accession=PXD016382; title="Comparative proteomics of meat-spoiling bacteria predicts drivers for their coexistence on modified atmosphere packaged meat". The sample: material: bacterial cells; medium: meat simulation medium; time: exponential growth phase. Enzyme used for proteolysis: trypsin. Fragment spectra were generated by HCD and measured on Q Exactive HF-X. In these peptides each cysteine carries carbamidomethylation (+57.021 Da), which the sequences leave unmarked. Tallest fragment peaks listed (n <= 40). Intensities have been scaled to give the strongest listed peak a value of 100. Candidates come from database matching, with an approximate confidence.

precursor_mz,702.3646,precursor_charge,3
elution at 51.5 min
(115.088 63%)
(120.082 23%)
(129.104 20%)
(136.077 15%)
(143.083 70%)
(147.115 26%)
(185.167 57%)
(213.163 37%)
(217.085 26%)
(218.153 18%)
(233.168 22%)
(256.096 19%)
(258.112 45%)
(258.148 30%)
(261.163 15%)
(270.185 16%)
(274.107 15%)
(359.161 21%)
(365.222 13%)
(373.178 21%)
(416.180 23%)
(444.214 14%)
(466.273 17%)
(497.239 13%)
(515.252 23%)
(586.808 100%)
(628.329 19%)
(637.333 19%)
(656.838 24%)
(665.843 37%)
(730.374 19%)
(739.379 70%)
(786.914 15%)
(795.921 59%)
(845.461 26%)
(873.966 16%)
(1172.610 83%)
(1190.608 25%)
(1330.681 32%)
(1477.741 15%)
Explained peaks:
m/z 115.088: a2
m/z 120.082: imm. F
m/z 129.104: y1-18
m/z 143.083: b2
m/z 147.115: y1
m/z 185.167: int(VL-28)
m/z 213.163: int(VL)
m/z 217.085: int(DT)
m/z 218.153: y2
m/z 233.168: int(LF-28)
m/z 256.096: int(DTG-18)
m/z 258.112: b3
m/z 258.148: int(TGV)
m/z 261.163: int(LF)
m/z 270.185: int(GVL)
m/z 274.107: int(DTG)
m/z 359.161: b4
m/z 365.222: y3
m/z 373.178: int(DTGV)
m/z 416.180: b5
m/z 466.273: y4
m/z 497.239: b6-18
m/z 515.252: b6
m/z 586.808: y10^2+
m/z 637.333: y11^2+
m/z 656.838: y12-18^2+
m/z 665.843: y12^2+
m/z 730.374: y13-18^2+
m/z 739.379: y13^2+
m/z 786.914: y14-18^2+
m/z 795.921: y14^2+
m/z 845.461: y7
m/z 873.966: y16^2+
m/z 1172.610: y10
m/z 1330.681: y12
m/z 1477.741: y13
Best match: AADTGVLFGTPTEHEITFAK
Estimated probability: 99%
Modified residues: none
Monoisotopic mass: 2104.0477 Da
Intensity explained: 94%
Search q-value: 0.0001
Organism: Carnobacterium maltaromaticum
Observed mass: 2104.072 Da
Stretches of unproven order: P11-E13, H14-I16